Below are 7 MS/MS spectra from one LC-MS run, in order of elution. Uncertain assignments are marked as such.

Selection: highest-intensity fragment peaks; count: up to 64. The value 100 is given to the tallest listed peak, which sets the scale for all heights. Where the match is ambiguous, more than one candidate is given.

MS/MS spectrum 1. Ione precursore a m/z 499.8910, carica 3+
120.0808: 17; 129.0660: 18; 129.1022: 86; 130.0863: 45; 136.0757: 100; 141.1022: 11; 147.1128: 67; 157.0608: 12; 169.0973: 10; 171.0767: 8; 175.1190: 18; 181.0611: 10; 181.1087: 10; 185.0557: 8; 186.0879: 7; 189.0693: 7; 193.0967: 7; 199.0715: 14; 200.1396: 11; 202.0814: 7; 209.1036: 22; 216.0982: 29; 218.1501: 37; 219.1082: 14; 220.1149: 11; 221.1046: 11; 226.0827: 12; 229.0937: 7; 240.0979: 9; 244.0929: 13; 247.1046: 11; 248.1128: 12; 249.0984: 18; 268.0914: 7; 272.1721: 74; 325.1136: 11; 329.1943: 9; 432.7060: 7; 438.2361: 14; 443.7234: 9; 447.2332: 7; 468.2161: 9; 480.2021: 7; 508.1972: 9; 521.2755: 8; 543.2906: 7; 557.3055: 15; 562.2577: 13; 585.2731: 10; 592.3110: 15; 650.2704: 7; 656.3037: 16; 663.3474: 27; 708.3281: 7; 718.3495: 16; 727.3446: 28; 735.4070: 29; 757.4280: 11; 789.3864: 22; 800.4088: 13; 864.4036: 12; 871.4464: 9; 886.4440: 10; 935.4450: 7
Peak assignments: Y immonium (136.0757), y1-H2O (129.1022), y1 (147.1128), y1-NH3 (130.0863), y2 (218.1501), a2 (216.0982), y7 (727.3446), y7-CH4SO (663.3474), y6 (656.3037), y6-CH4SO (592.3110), y4 (438.2361), y11^2 (562.2577), b2 (244.0929), y8-CH4SO (800.4088), y8 (864.4036), b2-H2O (226.0827), y2-H2O (200.1396), y5 (585.2731), y9-CH4SO (871.4464), y5-CH4SO (521.2755), y8^2 (432.7060), y9 (935.4450)
Sequence: NEQGMAHAAM(+15.99)GYAK via the M+3 peak 0.99

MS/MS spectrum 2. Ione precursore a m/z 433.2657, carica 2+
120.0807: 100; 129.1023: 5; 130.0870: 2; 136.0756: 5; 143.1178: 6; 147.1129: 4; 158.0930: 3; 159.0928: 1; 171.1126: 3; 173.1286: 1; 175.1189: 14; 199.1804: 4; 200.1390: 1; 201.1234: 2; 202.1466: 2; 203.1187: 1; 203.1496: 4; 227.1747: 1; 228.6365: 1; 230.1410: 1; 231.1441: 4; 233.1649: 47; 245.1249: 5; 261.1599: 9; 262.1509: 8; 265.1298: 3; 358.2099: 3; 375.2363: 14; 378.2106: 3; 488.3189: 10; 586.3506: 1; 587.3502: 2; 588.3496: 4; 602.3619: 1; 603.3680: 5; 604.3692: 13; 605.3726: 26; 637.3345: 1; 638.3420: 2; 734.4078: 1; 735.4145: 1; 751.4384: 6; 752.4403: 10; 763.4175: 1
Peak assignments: F immonium (120.0807), a2 (233.1649), y5 13C3 (605.3726), y3 (375.2363), y1 (175.1189), y5 13C2 (604.3692), y4 (488.3189), b2 (261.1599), y2 (262.1509), y2-NH3 (245.1249), y5 13C (603.3680), int(II-CO) (199.1804), y3-NH3 (358.2099), y1-NH3 (158.0930), int(IS) (201.1234), y5 (602.3619), int(II) (227.1747), int(IS-CO) (173.1286)
Sequence: LFNIISR via the M+3 peak 0.95

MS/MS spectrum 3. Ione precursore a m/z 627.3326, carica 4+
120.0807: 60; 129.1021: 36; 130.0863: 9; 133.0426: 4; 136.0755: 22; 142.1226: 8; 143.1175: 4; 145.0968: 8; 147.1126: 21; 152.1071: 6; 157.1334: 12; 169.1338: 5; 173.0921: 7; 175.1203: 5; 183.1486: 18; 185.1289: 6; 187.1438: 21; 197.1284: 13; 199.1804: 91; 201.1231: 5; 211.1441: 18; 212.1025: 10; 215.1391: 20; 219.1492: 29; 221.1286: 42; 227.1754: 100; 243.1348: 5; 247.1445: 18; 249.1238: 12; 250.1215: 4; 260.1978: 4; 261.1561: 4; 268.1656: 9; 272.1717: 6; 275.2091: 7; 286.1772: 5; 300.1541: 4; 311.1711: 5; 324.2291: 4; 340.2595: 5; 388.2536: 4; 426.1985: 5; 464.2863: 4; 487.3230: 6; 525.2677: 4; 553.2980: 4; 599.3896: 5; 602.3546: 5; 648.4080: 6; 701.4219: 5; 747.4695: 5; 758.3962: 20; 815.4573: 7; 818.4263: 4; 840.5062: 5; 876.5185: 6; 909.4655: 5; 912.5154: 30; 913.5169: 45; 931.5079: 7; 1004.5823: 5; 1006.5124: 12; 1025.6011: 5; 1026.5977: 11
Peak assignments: y1-H2O (129.1021), Y immonium (136.0755), a2 (187.1438), y1 (147.1126), b2 (215.1391), b2-H2O (197.1284), b10 (1026.5977), b3-H2O (268.1656), y1-NH3 (130.0863), y2 (275.2091), y7 (909.4655), b3 (286.1772), y4 (553.2980)
Sequence: LTALLEAEKGDNDLLNEIYDKK via the M+1 peak 0.90

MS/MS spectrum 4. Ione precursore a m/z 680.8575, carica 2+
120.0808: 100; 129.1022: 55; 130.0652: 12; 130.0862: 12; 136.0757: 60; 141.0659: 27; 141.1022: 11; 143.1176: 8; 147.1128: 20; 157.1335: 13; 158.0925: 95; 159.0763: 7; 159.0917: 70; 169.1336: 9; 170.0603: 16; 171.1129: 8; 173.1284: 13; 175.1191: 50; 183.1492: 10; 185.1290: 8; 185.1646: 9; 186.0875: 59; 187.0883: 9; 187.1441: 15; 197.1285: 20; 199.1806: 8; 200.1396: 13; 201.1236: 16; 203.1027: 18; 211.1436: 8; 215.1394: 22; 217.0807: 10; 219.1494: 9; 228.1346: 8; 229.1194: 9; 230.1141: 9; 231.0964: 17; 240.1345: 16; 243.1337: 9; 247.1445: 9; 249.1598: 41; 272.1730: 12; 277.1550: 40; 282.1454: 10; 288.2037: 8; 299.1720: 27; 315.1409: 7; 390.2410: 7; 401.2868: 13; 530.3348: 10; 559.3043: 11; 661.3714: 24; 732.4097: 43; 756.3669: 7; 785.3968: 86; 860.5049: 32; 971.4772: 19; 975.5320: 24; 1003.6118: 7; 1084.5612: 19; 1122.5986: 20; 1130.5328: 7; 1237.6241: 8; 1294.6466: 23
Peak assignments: y1-NH3 (158.0925), y6 (785.3968), W immonium (159.0917), Y immonium (136.0757), y1 (175.1191), a2 (249.1598), b2 (277.1550), y8 (1084.5612), y7 (971.4772), y2 (272.1730), y4 (559.3043), b3 (390.2410)
Sequence: YILWPEIC(+71.04)PR 0.75

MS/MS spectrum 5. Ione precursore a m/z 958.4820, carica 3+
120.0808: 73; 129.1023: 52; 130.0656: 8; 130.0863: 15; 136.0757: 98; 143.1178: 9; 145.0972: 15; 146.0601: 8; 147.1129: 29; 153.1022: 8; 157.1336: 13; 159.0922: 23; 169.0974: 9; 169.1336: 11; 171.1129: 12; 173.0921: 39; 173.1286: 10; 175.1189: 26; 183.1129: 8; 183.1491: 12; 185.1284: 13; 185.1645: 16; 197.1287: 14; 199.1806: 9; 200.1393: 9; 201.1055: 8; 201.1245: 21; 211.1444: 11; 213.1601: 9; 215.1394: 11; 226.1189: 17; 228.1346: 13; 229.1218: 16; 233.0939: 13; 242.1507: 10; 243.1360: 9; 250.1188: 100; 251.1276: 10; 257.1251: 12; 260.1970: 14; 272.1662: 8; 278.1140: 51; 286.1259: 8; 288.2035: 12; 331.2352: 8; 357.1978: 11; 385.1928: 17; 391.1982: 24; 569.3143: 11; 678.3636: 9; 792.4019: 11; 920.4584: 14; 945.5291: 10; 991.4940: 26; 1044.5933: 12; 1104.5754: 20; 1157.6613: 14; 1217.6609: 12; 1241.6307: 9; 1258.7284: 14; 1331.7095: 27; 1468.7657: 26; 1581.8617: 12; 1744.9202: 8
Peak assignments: a2 (250.1188), Y immonium (136.0757), F immonium (120.0808), b2 (278.1140), y12 (1331.7095), y9 (991.4940), y1 (175.1189), y13 (1468.7657), b3 (391.1982), y10 (1104.5754), y4-NH3^2 (229.1218), y8 (920.4584), int(LA-CO) (157.1336), int(LA) (185.1284), int(QV) (228.1346), y2 (288.2035), int(GAQ) (257.1251), int(IG) (171.1129), y11 (1217.6609), y14 (1581.8617), y7 (792.4019), int(EL-CO) (215.1394), int(IGA) (242.1507), int(QV-CO) (200.1393), y6 (678.3636), int(EL) (243.1360), int(IG-CO) (143.1178), y15 (1744.9202)
Sequence: NYIGAQVSYMYLHNLLAQNGFGELR via the M+2 peak 0.98

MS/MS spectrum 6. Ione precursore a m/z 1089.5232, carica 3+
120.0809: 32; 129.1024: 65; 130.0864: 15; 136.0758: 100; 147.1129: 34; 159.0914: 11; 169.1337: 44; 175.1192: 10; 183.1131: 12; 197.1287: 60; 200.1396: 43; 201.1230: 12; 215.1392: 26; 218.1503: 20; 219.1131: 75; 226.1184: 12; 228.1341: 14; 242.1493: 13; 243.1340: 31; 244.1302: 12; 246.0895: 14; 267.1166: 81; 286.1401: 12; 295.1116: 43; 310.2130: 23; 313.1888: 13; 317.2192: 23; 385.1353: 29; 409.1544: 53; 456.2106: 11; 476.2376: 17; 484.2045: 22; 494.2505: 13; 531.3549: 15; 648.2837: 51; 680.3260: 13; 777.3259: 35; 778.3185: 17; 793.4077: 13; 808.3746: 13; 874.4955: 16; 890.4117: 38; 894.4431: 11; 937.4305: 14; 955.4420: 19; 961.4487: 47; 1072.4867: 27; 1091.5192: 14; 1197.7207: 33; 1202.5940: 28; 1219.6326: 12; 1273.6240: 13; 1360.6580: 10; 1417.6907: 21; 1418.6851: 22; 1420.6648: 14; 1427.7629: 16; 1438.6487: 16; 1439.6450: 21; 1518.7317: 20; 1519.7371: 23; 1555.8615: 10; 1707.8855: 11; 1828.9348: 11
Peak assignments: Y immonium (136.0758), y1-H2O (129.1024), int(VP) (197.1287), y6 (648.2837), y9 (961.4487), int(VP-CO) (169.1337), y2-H2O (200.1396), y8 (890.4117), y7 (777.3259), y1 (147.1129), F immonium (120.0809), b2 (243.1340), int(PGDD) (385.1353), y11 (1202.5940), y10-NH3 (1072.4867), a2 (215.1392), int(PVI) (310.2130), y15 13C (1519.7371), y14 13C (1418.6851), int(PGDDV) (484.2045), b13 13C (1439.6450), y14 (1417.6907), y15 (1518.7317), y2 (218.1503), b8 (955.4420), y4 (476.2376), b13 (1438.6487), y1-NH3 (130.0864), b8-H2O (937.4305), y12 (1273.6240), b7 (808.3746), int(LQ) (242.1493), int(ALQ) (313.1888), y2-NH3 (201.1230), y13 (1360.6580)
Sequence: ELLSSYDFPGDDVPVITGSALQALEGDEEAK via the M+1 peak 0.99

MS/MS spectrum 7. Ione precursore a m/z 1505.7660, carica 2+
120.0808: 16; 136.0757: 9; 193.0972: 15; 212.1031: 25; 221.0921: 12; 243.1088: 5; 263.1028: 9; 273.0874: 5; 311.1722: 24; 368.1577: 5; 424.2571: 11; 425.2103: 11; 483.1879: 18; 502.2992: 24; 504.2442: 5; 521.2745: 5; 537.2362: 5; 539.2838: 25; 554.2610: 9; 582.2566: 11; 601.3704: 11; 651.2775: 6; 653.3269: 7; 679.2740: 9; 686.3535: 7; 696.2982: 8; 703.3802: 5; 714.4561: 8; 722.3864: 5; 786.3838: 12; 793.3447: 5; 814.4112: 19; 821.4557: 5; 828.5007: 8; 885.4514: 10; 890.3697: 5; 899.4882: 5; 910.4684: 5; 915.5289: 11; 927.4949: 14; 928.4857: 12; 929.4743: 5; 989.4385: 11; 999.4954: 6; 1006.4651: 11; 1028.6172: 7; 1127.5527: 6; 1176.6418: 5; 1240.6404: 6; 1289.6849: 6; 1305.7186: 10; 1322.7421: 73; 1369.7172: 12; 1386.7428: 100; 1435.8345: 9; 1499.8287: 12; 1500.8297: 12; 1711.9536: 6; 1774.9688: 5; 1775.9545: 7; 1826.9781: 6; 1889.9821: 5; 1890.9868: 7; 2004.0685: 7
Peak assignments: y13 (1386.7428), y13-CH4SO (1322.7421), int(PNVLD) (539.2838), int(NP) (212.1031), y4 (502.2992), int(VNP) (311.1722), b4 (483.1879), F immonium (120.0808), a2 (193.0972), b2 (221.0921), y14 13C (1500.8297), y14 (1499.8287), y13-NH3 (1369.7172), b9 (1006.4651), y8 (915.5289), y5 (601.3704), int(PNVL) (424.2571), b9-NH3 (989.4385), b5 (582.2566), b6-NH3 (679.2740), Y immonium (136.0757), a5 (554.2610), y14-CH4SO (1435.8345), int(FD) (263.1028), y6 (714.4561), y7 (828.5007), b6 (696.2982), int(PNVLDF) (686.3535), y9 (1028.6172), y17 13C (1890.9868), y12 (1289.6849), b8-NH3 (890.3697), y16 (1774.9688), b7 (793.3447), b3 (368.1577), int(LDFQ) (504.2442), int(NQ) (243.1088), y17 (1889.9821)
Sequence: GYFDVNPNVLDFQIPGGM(+15.99)LSNLVNQLK via the M+2 peak 0.99

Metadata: Proteolysis was carried out with trypsin. Instrument = Q Exactive HF; fragmentation = HCD.